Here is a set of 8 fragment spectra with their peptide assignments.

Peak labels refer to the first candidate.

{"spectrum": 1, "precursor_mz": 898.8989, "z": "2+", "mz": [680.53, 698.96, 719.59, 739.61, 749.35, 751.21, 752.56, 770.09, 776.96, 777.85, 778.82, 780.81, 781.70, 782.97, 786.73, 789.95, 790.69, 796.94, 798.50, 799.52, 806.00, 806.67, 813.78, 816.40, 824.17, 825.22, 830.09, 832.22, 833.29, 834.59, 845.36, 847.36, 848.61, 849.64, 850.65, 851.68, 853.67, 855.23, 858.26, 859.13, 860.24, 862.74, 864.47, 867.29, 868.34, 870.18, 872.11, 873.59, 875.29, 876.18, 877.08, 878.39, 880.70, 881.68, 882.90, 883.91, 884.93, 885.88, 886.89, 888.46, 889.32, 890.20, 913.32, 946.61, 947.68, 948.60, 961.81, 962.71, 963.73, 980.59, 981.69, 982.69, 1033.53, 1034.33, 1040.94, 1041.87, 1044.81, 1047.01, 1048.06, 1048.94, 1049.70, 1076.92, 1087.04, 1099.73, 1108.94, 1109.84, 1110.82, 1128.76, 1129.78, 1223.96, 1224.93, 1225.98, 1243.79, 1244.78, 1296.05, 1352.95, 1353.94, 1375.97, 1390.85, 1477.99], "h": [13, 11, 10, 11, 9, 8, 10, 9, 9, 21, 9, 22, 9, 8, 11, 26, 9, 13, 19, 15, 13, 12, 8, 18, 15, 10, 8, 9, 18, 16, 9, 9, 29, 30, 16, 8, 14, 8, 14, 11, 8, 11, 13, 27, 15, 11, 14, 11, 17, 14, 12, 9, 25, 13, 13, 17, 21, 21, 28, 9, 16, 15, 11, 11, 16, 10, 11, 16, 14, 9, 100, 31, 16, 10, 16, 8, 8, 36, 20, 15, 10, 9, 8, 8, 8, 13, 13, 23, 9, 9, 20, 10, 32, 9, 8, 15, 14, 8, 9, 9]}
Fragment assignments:
680.53 y6
798.50 b7-18
816.40 b7
981.69 y9
982.69 y9+i
1128.76 y10
1129.78 y10+i
1243.79 y11
1244.78 y11+i
1390.85 y12
1477.99 y13
Suggested sequence: FATSFDM[+15.9949]PGFDVTSMK
P(correct): 99%
Neutral mass: 1795.783 Da | Stretches of unproven order: F1-T3, P8-F10, D11-K16

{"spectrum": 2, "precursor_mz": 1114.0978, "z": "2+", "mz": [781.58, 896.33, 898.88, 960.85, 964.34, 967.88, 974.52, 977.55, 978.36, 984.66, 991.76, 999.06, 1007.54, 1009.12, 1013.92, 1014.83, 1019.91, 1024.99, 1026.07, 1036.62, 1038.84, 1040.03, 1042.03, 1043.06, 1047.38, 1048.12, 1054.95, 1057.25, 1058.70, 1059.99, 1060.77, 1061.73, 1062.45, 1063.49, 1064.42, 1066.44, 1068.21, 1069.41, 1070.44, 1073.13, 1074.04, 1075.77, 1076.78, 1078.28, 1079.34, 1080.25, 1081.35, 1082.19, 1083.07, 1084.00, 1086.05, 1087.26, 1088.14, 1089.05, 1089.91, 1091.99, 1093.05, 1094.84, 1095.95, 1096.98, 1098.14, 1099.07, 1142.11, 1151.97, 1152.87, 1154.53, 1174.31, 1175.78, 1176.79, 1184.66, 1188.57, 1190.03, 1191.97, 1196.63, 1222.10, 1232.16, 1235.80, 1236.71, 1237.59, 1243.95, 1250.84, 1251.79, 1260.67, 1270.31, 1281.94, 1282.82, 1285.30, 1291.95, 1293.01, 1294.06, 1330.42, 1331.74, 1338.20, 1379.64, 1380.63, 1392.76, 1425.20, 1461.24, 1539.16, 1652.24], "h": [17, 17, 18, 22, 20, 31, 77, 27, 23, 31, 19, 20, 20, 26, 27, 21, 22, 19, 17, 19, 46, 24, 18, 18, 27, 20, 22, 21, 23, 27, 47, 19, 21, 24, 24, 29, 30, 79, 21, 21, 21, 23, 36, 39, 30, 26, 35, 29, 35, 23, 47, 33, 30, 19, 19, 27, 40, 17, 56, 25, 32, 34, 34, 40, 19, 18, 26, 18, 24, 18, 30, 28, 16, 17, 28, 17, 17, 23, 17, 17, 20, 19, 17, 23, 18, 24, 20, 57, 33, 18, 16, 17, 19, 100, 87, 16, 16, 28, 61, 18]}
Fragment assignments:
781.58 y7
960.85 b9-17
967.88 y9
1038.84 y10
1040.03 y10+i
1076.78 b10
1151.97 y11
1152.87 y11+i
1190.03 b11
1243.95 b12-17
1250.84 y12
1251.79 y12+i
1338.20 y13
1539.16 y15
1652.24 y16
Suggested sequence: FTVEVISNSVIADAHILAEAK
P(correct): 90%
Neutral mass: 2226.181 Da | Stretches of unproven order: F1-V5, S7-N8, D13-A14, H15-K21

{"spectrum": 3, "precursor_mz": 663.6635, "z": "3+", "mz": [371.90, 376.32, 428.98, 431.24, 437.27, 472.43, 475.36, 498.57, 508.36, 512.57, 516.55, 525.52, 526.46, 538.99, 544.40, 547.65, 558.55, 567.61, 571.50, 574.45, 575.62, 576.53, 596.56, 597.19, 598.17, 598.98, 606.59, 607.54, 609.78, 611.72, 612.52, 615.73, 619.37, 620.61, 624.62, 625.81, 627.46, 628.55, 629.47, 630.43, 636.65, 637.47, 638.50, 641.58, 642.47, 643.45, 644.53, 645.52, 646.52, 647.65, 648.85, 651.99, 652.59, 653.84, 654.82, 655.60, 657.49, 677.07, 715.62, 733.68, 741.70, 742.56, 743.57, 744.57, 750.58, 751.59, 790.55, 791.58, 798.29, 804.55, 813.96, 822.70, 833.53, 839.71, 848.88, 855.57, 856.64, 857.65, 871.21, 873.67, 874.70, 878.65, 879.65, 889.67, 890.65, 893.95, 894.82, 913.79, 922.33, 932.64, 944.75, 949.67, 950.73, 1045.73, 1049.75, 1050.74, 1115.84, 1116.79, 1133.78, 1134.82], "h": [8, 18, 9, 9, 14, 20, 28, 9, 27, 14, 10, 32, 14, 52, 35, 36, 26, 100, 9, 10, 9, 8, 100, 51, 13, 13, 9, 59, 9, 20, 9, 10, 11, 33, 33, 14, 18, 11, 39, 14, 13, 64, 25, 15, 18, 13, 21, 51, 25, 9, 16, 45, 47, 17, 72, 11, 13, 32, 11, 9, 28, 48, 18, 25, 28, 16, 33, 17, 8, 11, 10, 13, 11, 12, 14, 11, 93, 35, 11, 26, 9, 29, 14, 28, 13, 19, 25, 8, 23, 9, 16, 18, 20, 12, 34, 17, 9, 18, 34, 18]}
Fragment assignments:
371.90 b7^2
428.98 b8^2
508.36 y4
567.61 y10^2
620.61 b12^2
624.62 y11^2
629.47 b6
630.43 b6+i
637.47 y5
638.50 y5+i
677.07 b13^2
741.70 b14^2
742.56 b7
743.57 b7+i
750.58 y6
751.59 y6+i
848.88 b16^2
856.64 b8
857.65 b8+i
878.65 y7
879.65 y7+i
922.33 b17^2
932.64 y8-17
949.67 y8
1133.78 y10
1134.82 y10+i
Suggested sequence: HFSSVALNPSAQIEDVM[+15.9949]K
P(correct): 99%
Neutral mass: 1987.969 Da | Stretches of unproven order: H1-A6, P9-S10, D15-V16

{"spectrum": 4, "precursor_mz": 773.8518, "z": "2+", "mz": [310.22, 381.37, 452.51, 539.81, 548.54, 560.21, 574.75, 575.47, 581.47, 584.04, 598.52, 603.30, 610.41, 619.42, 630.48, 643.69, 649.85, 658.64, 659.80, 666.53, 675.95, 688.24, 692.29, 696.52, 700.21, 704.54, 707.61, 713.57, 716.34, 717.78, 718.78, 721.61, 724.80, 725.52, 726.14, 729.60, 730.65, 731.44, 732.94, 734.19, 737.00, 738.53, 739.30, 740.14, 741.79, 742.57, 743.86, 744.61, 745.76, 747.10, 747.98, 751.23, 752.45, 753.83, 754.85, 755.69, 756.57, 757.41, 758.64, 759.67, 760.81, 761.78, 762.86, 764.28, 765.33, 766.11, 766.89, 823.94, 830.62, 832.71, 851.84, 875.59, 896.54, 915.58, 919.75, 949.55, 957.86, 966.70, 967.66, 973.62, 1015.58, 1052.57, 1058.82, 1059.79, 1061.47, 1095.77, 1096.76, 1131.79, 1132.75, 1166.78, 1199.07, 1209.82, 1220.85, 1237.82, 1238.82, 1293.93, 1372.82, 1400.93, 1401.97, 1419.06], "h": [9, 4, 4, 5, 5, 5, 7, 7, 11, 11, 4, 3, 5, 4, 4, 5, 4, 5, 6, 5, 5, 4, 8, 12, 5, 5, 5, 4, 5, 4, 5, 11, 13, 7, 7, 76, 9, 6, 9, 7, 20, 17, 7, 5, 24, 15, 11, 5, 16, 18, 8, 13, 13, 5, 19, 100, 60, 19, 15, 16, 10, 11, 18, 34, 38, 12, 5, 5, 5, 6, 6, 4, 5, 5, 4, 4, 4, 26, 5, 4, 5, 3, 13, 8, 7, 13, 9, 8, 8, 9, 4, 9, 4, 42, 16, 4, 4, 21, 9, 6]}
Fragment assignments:
310.22 y2
381.37 y3
452.51 y4
575.47 b5-17
581.47 y5
584.04 b11^2
696.52 y6
765.33 precursor-18^2
949.55 b9-17
966.70 b9
967.66 b9+i
1095.77 b10
1096.76 b10+i
1166.78 b11
1209.82 y12-18 or a12
1220.85 b12-17
1237.82 b12
1238.82 b12+i
1400.93 b13
1401.97 b13+i
Suggested sequence: RYTGNGMADEAAYK
P(correct): 99%
Neutral mass: 1545.689 Da | Stretches of unproven order: R1-A8

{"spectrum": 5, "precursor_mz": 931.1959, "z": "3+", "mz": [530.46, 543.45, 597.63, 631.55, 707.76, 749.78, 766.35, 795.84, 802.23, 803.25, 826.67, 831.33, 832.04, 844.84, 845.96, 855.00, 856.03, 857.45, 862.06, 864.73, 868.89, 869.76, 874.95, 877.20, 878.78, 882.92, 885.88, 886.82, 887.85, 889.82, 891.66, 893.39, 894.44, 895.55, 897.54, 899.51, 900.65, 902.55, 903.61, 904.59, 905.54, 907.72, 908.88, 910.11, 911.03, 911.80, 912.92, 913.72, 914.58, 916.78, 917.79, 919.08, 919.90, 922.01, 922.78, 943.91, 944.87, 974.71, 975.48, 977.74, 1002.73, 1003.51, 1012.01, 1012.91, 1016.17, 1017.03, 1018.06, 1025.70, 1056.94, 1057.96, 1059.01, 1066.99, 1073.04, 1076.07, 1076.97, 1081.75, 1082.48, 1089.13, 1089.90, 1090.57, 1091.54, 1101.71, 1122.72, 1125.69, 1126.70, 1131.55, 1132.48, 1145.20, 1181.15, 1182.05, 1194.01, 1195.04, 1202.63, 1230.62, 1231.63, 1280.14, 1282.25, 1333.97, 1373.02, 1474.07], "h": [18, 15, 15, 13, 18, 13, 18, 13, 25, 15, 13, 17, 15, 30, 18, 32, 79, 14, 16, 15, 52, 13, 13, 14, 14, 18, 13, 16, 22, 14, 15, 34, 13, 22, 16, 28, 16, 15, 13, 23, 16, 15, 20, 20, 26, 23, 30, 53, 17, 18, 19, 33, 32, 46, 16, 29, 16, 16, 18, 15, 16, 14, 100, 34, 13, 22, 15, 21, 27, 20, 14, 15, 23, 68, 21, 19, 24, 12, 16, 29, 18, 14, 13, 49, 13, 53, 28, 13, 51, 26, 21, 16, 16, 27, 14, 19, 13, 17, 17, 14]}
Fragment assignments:
543.45 b5
844.84 y8
845.96 y8+i
868.89 b16^2
943.91 y9
944.87 y9+i
974.71 b18^2
1012.01 y19^2
1056.94 y10
1057.96 y10+i
1076.07 y20^2
1081.75 b20^2
1131.55 b21^2
1181.15 b22^2
1194.01 y11
1195.04 y11+i
1280.14 b24^2
Suggested sequence: DISNLVKPSDVISTEHLVTLVVVVSK
P(correct): 99%
Neutral mass: 2790.566 Da | Stretches of unproven order: D1-L5, P8-E15, T19-L20, S25-K26

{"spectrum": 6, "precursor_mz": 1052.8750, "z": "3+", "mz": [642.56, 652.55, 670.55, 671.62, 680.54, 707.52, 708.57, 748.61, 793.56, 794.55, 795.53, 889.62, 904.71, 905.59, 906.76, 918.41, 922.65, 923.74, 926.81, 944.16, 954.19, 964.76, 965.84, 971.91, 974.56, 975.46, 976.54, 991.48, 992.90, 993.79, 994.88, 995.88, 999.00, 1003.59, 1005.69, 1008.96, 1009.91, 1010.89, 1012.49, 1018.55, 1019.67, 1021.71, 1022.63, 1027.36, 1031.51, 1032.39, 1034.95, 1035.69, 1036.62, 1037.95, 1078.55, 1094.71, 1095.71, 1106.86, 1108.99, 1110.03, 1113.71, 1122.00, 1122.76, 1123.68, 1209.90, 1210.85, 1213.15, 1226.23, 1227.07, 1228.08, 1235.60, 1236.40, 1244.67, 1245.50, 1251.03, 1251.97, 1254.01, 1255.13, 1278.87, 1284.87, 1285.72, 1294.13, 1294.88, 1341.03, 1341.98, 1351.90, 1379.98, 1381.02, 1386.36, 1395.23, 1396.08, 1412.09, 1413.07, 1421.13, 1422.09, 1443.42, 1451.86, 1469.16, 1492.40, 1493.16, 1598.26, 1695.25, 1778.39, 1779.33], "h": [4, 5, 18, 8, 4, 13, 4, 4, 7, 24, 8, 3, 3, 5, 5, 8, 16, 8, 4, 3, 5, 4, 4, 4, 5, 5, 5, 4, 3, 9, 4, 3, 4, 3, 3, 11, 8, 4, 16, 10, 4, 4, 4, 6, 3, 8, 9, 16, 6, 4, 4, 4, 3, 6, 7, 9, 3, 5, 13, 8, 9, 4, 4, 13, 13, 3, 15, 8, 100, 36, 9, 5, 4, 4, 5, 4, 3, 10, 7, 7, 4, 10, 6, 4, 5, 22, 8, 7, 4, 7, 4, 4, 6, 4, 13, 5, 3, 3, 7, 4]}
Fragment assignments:
652.55 b7-18
670.55 b7
671.62 b7+i
707.52 y6
708.57 y6+i
794.55 y7
795.53 y7+i
905.59 y8-17
918.41 b18^2
922.65 y8
923.74 y8+i
954.19 y18^2
1018.55 b20^2 or y19^2
1035.69 y9
1036.62 y9+i
1122.00 b11
1122.76 y10
1123.68 y10+i
1209.90 y11
1210.85 y11+i
1251.03 b12
1251.97 b12+i
1294.13 y24^2
1379.98 y13
1381.02 y13+i
1421.13 b14
1422.09 b14+i
Suggested sequence: GVVLSDVPQILEGLEEVGLSSLQSGM[+15.9949]DNVR
P(correct): 90%
Neutral mass: 3155.603 Da | Stretches of unproven order: G1-D6, P8-L11, G13-L14, E15-V17, G25-R30

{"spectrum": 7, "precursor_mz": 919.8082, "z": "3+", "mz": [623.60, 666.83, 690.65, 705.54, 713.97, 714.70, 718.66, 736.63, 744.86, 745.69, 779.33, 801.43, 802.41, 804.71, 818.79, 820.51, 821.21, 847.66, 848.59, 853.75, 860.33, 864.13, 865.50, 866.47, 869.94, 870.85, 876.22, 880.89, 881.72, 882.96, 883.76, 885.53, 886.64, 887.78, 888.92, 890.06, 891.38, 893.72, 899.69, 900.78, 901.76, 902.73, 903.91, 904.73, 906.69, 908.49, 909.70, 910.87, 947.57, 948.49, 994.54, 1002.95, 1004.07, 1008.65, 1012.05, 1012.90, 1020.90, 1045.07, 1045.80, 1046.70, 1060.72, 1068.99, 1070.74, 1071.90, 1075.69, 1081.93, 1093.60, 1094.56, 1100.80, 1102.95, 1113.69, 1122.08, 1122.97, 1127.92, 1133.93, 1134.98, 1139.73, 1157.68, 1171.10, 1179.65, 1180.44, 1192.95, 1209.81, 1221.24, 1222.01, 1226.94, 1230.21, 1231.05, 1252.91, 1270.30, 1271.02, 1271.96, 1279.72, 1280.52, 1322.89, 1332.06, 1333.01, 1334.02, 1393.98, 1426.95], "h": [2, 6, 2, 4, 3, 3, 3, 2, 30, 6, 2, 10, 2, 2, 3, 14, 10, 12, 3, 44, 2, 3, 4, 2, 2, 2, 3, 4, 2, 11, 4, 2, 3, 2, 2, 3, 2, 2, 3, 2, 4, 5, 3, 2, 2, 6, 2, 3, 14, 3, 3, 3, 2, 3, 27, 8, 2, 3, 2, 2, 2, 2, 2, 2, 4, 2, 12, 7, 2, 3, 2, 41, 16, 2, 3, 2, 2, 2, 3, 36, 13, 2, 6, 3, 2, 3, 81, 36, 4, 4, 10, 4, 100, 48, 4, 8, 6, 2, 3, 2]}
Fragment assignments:
736.63 b7
744.86 y12^2
801.43 y13^2
820.51 y20^3
882.96 y14^2
1332.06 y11
1333.01 y11+i
1426.95 b12
Suggested sequence: TVVTDGYEEYIRPILQQEFLTSR
P(correct): 90%
Neutral mass: 2756.403 Da | Stretches of unproven order: T1-V3, T4-Y7, P13-R23

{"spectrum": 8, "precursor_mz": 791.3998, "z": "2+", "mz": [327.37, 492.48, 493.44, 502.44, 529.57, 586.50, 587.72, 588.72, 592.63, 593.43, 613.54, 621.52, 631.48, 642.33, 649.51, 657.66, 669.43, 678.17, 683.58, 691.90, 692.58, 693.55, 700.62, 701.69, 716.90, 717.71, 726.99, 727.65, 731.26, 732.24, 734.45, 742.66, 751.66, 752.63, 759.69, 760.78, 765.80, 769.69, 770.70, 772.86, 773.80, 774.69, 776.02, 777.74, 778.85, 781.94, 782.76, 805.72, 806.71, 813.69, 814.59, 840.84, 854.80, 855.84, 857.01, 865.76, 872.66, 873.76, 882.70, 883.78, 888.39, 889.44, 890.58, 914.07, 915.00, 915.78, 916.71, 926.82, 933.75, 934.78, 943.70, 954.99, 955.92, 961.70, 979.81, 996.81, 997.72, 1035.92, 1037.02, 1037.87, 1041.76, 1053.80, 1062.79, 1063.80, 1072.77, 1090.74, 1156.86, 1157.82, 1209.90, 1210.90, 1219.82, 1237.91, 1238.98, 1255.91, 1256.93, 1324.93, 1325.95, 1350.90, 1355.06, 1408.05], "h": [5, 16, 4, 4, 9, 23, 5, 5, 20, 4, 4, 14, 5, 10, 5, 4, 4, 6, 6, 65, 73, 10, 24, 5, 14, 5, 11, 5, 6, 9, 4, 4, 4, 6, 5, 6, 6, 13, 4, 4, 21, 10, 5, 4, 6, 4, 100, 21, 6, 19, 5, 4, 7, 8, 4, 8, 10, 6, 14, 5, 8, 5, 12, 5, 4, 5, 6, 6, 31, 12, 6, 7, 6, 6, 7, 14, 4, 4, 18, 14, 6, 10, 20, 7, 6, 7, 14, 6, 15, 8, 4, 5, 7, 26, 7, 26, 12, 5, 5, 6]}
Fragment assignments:
492.48 y4
493.44 y4+i
502.44 b4-18
621.52 y5
631.48 b5-18
649.51 b5
692.58 y6
693.55 y6+i
726.99 y12^2
782.76 precursor-18^2
805.72 y7
806.71 y7+i
872.66 b7-18
890.58 b7
915.78 y8-18
916.71 y8-17
933.75 y8
934.78 y8+i
943.70 b8-18
961.70 b8
1062.79 y9
1063.80 y9+i
1072.77 b9-18
1090.74 b9
1209.90 y10
1210.90 y10+i
1219.82 b10-18
1237.91 b10
1324.93 y11
1325.95 y11+i
1350.90 b11
Suggested sequence: EKDFEQIAEFLGR
P(correct): 99%
Neutral mass: 1580.785 Da | Stretches of unproven order: G12-R13

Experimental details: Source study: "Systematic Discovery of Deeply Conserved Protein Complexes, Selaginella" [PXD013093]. The origin of the sample is Selaginella moellendorffii. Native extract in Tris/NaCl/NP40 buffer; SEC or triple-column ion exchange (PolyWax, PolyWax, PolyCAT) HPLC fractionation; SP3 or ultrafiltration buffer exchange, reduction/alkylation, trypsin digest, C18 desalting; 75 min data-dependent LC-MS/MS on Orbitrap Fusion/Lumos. Protein cleavage by trypsin. Acquisition was done on Orbitrap Fusion Lumos. Fragment masses are of low resolution, good to about 0.5 m/z.